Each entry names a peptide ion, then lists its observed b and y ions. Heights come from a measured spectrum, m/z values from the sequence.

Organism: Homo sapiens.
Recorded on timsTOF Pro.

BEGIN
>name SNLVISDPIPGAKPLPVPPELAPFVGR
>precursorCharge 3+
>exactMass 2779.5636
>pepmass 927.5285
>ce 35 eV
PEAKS
202.082 [3152] b2
315.166 [4440] b3
331.209 [1604] y3
414.235 [3266] b4
493.277 [2492] y9^2+
527.319 [5414] b5
541.803 [9999] y10^2+
614.351 [1719] b6
639.864 [1948] y12^2+
646.367 [1776] y6
729.378 [2435] b7
744.932 [1089] y14^2+
751.932 [1289] b15^2+
808.980 [1318] y15^2+
826.430 [1805] b8
849.993 [1461] b17^2+
888.494 [373] y8
898.519 [1490] b18^2+
921.535 [2148] y18^2+
939.515 [1261] b9
978.077 [1776] y19^2+
985.547 [1604] y9
1026.604 [3525] y20^2+
1082.599 [1089] y10
1084.117 [2981] y21^2+
1127.633 [2148] y22^2+
1184.175 [2120] y23^2+
1225.688 [1719] b24^2+
1233.710 [1490] y24^2+
1278.720 [287] y12
1488.857 [1404] y14
1698.979 [745] b17
END

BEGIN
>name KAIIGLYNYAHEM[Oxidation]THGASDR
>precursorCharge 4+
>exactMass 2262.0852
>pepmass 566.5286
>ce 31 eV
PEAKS
200.139 [2319] b2
290.146 [1594] y2
313.223 [2561] b3
321.651 [1691] y6^2+
372.175 [2174] y7^2+
377.178 [991] y3
426.307 [531] b4
437.263 [1256] b8^2+
445.693 [1280] y8^2+
448.215 [1232] y4
483.329 [1811] b5
505.237 [9999] y5
510.214 [1691] y9^2+
518.795 [2536] b9^2+
554.313 [1328] b10^2+
578.744 [2729] y10^2+
596.413 [1715] b6
614.262 [1618] y11^2+
622.843 [1328] b11^2+
642.295 [3574] y6
687.364 [1063] b12^2+
695.794 [1039] y12^2+
743.343 [507] y7
752.815 [1087] y13^2+
759.476 [1449] b7
760.882 [2680] b13^2+
834.347 [1522] y14^2+
873.519 [676] b8
890.378 [242] y8
890.889 [1545] y15^2+
919.400 [1352] y16^2+
1019.421 [1473] y9
1227.517 [942] y11
1504.623 [604] y13
1667.687 [942] y14
END

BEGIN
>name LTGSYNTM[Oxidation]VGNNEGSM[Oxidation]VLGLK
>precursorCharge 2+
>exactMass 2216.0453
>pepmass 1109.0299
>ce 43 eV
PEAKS
317.218 [7748] y3
430.302 [4624] y4
522.256 [8251] b5
636.299 [8876] b6
737.346 [4751] b7
820.460 [6498] y8
884.382 [6122] b8
949.502 [8876] y9
983.450 [9999] b9
1040.472 [6249] b10
1154.515 [1250] b11
1234.610 [3249] y12
1268.558 [1750] b12
1397.600 [1250] b13
END

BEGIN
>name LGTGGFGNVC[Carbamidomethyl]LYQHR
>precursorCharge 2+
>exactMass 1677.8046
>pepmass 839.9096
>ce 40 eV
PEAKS
386.203 [6235] b5
440.236 [7309] y3
603.300 [4194] y4
704.336 [9999] b8
716.384 [4946] y5
803.405 [6235] b9
876.414 [6879] y6
975.483 [4087] y7
1089.526 [3225] y8
1146.547 [8710] y9
END

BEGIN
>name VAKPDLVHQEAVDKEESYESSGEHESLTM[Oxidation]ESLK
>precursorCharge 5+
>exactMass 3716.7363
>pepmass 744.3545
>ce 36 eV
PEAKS
396.261 [2925] b4
419.223 [4558] y7^2+
476.271 [4626] y4
511.287 [3401] b5
559.304 [1700] b10^2+
594.822 [3808] b11^2+
595.790 [7821] y10^2+
623.307 [3742] y5
624.372 [2788] b6
644.356 [4897] b12^2+
688.822 [7821] y12^2+
701.870 [9999] b13^2+
723.440 [5034] b7
724.355 [2448] y6
732.338 [3264] y13^2+
765.917 [2313] b14^2+
775.854 [4013] y14^2+
837.439 [3808] y7
840.375 [3469] y15^2+
860.499 [1837] b8
894.960 [4013] b16^2+
921.907 [1496] y16^2+
924.471 [6938] y8
938.476 [1632] b17^2+
965.423 [5375] y17^2+
1029.944 [680] y18^2+
1053.513 [816] y9
1117.600 [1361] b10
1158.513 [2109] y20^2+
1188.637 [2041] b11
1190.572 [1565] y10
END

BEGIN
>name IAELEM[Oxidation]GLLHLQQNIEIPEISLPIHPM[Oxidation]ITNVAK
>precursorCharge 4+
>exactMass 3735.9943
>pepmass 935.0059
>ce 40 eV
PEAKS
314.171 [3596] b3
317.218 [3242] y3
427.255 [2174] b4
431.261 [3083] y4
445.244 [2568] y8^2+
532.309 [1621] y5
556.298 [2174] b5
570.316 [988] y10^2+
618.836 [4072] b11^2+
618.842 [395] y11^2+
645.393 [1581] y6
675.384 [2688] y12^2+
682.866 [2372] b12^2+
703.333 [2846] b6
718.900 [3952] y13^2+
746.895 [2292] b13^2+
760.355 [4309] b7
775.442 [2688] y14^2+
792.428 [1186] y7
803.917 [3359] b14^2+
839.963 [2372] y15^2+
860.459 [1699] b15^2+
873.439 [1581] b8
888.490 [9999] y16^2+
889.481 [3676] y8
924.980 [4387] b16^2+
945.032 [2885] y17^2+
981.522 [1344] b17^2+
986.523 [830] b9
1009.553 [4704] y18^2+
1026.540 [395] y9
1066.095 [1383] y19^2+
1123.117 [1817] y20^2+
1123.582 [870] b10
1236.666 [2253] b11
1236.677 [1344] y11
1364.724 [1067] b12
1424.767 [2490] b25^2+
1436.793 [988] y13
1606.826 [1937] b14
END

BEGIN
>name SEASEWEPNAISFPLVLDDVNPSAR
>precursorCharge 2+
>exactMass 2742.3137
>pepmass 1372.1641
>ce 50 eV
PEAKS
217.082 [3664] b2
288.119 [5444] b3
333.188 [3266] y3
430.241 [9506] y4
504.194 [5444] b5
544.284 [3862] y5
643.352 [6337] y6
690.273 [4060] b6
758.379 [990] y7
819.316 [6830] b7
873.406 [2178] y8
916.368 [2871] b8
986.490 [7128] y9
1030.411 [4157] b9
1085.559 [990] y10
1101.448 [3069] b10
1198.643 [1089] y11
1214.532 [5546] b11
1295.695 [9999] y12
1301.564 [3762] b12
1442.764 [6635] y13
1448.633 [6137] b13
1529.796 [3664] y14
1642.880 [990] y15
1658.770 [3564] b15
END

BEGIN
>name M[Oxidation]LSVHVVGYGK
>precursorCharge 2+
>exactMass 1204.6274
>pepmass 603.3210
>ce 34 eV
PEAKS
261.127 [2937] b2
348.159 [3042] b3
367.198 [2010] y3
424.219 [7060] y4
447.227 [4536] b4
523.287 [9999] y5
584.286 [4277] b5
622.356 [4587] y6
683.354 [3042] b6
759.415 [3867] y7
782.423 [1083] b7
839.444 [3093] b8
858.483 [1340] y8
945.515 [7372] y9
1002.508 [1185] b9
1058.599 [1753] y10
1059.529 [2990] b10
END